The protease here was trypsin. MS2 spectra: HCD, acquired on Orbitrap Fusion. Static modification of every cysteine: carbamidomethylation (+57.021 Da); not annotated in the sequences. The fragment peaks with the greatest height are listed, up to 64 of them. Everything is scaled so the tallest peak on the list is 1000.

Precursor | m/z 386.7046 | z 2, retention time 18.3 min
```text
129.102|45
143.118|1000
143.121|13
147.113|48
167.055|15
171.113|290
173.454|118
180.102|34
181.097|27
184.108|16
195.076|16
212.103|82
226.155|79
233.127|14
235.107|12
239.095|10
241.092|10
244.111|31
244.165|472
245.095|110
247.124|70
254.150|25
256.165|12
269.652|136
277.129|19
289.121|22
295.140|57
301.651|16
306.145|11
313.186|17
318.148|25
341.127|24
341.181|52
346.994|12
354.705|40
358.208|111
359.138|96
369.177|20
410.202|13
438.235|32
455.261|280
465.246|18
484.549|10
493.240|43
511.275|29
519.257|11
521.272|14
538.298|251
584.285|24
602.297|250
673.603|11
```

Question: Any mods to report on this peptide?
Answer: Yes. Modification list: oxidation on M3.

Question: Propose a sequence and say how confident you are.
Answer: {"GIM(+15.99)PNPK": "confident"}

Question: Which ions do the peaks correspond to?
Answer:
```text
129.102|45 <y1-H2O>
143.118|1000 <a2>
143.121|13 <unknown>
147.113|48 <y1>
167.055|15 <unknown>
171.113|290 <b2>
173.454|118 <unknown>
180.102|34 <unknown>
181.097|27 <unknown>
184.108|16 <int. PN-CO>
195.076|16 <unknown>
212.103|82 <int. PN>
226.155|79 <y2-H2O>
233.127|14 <unknown>
235.107|12 <unknown>
239.095|10 <unknown>
241.092|10 <unknown>
244.111|31 <unknown>
244.165|472 <y2>
245.095|110 <int. M(+15.99)P>
247.124|70 <unknown>
254.150|25 <b3-CH4SO>
256.165|12 <unknown>
269.652|136 <y5-CH4SO^2>
277.129|19 <unknown>
289.121|22 <unknown>
295.140|57 <unknown>
301.651|16 <y5^2>
306.145|11 <unknown>
313.186|17 <unknown>
318.148|25 <b3>
341.127|24 <unknown>
341.181|52 <y3-NH3>
346.994|12 <unknown>
354.705|40 <precursor-CH4SO^2>
358.208|111 <y3>
359.138|96 <int. M(+15.99)PN>
369.177|20 <unknown>
410.202|13 <unknown>
438.235|32 <y4-NH3>
455.261|280 <y4>
465.246|18 <b5-CH4SO>
484.549|10 <unknown>
493.240|43 <unknown>
511.275|29 <unknown>
519.257|11 <unknown>
521.272|14 <unknown>
538.298|251 <y5-CH4SO>
584.285|24 <unknown>
602.297|250 <y5>
673.603|11 <unknown>
```

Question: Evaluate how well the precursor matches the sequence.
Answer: Referenced to the computed m/z of 386.7047, the error is -0.3 ppm.